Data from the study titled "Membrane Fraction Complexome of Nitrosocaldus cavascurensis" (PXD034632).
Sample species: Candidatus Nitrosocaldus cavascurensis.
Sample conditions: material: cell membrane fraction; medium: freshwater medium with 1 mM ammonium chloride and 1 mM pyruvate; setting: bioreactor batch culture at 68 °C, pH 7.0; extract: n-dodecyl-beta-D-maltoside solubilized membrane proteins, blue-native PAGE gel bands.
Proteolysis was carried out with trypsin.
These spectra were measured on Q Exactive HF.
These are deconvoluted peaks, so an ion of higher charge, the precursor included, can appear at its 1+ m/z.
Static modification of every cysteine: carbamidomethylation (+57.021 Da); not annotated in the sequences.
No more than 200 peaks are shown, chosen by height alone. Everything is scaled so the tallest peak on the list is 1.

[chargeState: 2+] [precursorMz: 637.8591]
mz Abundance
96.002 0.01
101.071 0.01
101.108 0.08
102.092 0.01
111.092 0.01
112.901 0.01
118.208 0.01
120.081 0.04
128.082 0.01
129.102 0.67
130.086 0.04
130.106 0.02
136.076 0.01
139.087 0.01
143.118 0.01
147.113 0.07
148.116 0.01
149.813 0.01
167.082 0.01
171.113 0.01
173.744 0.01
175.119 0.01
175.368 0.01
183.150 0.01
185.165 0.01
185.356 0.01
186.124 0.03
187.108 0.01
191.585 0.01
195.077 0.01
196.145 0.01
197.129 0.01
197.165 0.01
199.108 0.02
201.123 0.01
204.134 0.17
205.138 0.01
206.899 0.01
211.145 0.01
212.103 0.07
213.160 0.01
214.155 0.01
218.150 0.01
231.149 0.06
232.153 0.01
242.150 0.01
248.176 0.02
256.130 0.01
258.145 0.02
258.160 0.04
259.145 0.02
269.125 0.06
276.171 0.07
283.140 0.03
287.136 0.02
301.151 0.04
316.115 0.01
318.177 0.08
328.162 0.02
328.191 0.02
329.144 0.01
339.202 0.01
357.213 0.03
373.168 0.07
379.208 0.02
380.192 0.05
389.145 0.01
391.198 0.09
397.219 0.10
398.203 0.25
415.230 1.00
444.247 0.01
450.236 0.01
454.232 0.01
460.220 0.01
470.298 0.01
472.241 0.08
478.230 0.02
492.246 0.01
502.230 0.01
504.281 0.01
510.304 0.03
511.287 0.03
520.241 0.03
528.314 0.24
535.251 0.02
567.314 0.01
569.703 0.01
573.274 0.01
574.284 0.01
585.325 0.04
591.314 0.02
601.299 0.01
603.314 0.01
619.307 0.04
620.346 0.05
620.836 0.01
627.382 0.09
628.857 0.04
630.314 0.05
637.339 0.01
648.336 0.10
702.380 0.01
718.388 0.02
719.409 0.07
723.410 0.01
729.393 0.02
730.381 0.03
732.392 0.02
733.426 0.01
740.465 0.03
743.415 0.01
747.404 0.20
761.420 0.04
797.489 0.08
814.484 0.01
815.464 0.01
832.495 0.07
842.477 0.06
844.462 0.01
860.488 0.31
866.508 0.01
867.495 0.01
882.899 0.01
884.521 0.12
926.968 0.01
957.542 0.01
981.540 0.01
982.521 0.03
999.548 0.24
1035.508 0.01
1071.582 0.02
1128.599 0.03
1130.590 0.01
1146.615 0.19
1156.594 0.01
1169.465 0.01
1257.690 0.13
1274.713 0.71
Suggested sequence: KFDSGLVLPNGK
Match confidence: 99%
Runners-up: -
Modified residues: none; Formula: C58H95N15O17; Calculated monoisotopic mass: 1273.7030 Da; Error: +0.5 ppm; Matched intensity: 82%; Backbone bonds with an ion: 11 of 11; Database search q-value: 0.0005; Organism: Candidatus Nitrosocaldus; Residues whose order the peaks leave open: none
Fragment ions:
101.108 → a1
120.081 → F immonium
129.102 → y1-H2O
130.086 → y1-NH3
130.106 → y1-H2O 13C
143.118 → GL-CO internal
147.113 → y1
148.116 → y1 13C
171.113 → GL internal
183.150 → LP-CO internal
185.165 → LV-CO internal
186.124 → y2-H2O
187.108 → y2-NH3
204.134 → y2
205.138 → y2 13C
211.145 → LP internal
212.103 → PN internal
213.160 → LV internal
248.176 → a2
258.145 → SGL internal
258.160 → b2-H2O
259.145 → b2-NH3
269.125 → PNG internal
276.171 → b2
301.151 → y3-NH3
318.177 → y3
357.213 → SGLV internal
391.198 → b3
397.219 → y4-H2O
398.203 → y4-NH3
415.230 → y4
450.236 → a4
460.220 → b4-H2O
478.230 → b4
511.287 → y5-NH3
528.314 → y5
535.251 → b5
627.382 → y6
628.857 → parent-H2O 2+
648.336 → b6
719.409 → a7
729.393 → b7-H2O
730.381 → b7-NH3
740.465 → y7
747.404 → b7
797.489 → y8
832.495 → a8
842.477 → b8-H2O
860.488 → b8
866.508 → y9-H2O
867.495 → y9-NH3
884.521 → y9
957.542 → b9
981.540 → y10-H2O
982.521 → y10-NH3
999.548 → y10
1071.582 → b10
1128.599 → b11
1146.615 → y11
1274.713 → parent